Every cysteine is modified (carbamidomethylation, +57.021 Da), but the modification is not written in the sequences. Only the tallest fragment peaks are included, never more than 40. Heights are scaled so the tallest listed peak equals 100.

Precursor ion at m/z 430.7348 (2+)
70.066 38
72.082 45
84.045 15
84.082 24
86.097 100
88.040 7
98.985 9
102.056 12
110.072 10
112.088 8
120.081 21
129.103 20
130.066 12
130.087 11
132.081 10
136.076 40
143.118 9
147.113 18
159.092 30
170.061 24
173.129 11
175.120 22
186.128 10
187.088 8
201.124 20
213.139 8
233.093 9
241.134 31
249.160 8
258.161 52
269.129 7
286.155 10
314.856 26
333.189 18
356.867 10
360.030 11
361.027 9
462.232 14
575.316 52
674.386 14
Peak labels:
- 175.12: y1
- 333.19: y3
- 462.23: y4
- 575.32: y5
- 674.39: y6
- 286.16: b2
- 258.16: a2
- 72.08: imm(V)
- 84.05: imm(E-H2O)
- 86.10: imm(L/I)
- 102.06: imm(E)
- 112.09: imm(R-NH3)
- 159.09: imm(W)
Match: WVLETGR [99%]
Molecular formula: C39H61N11O11
Error: -0.2 ppm
Matched intensity: 48%
Cleavages seen: 5 of 6
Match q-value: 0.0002
From protein: Nuclear pore membrane glycoprotein 210 (NUP210, Q8TEM1)
Location: 358-364
Organism: Homo sapiens
Observed mass: 859.455 Da
Order taken from the database: T5-G6

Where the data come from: Derived from Homo sapiens. Experimental condition: time: 3 h; method: label-free. Peptides were produced with trypsin as the protease. Note that fragmentation was by HCD.